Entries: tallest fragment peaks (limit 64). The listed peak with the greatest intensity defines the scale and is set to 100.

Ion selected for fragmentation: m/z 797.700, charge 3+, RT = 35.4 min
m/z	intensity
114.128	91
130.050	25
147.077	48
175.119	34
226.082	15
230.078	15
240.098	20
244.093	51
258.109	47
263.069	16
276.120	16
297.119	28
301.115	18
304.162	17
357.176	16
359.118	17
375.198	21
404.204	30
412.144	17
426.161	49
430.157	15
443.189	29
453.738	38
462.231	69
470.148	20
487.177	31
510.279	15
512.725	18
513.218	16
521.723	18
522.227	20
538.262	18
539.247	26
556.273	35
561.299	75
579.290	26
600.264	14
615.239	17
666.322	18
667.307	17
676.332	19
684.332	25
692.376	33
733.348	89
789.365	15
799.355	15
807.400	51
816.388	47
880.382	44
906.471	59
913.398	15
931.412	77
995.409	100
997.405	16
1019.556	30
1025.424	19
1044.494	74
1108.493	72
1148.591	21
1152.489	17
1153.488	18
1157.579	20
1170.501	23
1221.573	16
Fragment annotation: y1 (175.119), int. NE-18 (226.082), int. DN (230.078), int. EQ-18 (240.098), int. NE (244.093), int. EQ (258.109), int. DM(ox) (263.069), b3-17 (297.119), y2 (304.162), int. NEI (357.176), int. DNE (359.118), y3 (375.198), b4-17 (426.161), b4 (443.189), y4 (462.231), int. QDNE (487.177), b5-18 (538.262), b5-17 (539.247), b5 (556.273), y5 (561.299), b6-18 (666.322), b6-17 (667.307), y6 (676.332), b6 (684.332), y7 (733.348), b7 (799.355), y8-64 (816.388), y8 (880.382), b8 (913.398), y9-64 (931.412), y9 (995.409), b9-17 (1025.424), y10-64 (1044.494), y10 (1108.493), b10-18 (1152.489), b10-18 isotope (1153.488), y11-64 (1157.579), b10 (1170.501), y11 (1221.573)
Top candidate: QANEIQDNEQILDM(ox)GDVSAER, probability 0.99
Chemical formula: C95H155N29O41S
Monoisotopic mass: 2390.0656 Da
Share of listed intensity explained: 66%
Cleavages seen: 16 of 20
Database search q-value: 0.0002
Measured neutral mass: 2390.078 Da

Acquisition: Cleavage enzyme: trypsin. Note that the data were acquired on Q Exactive with HCD fragmentation.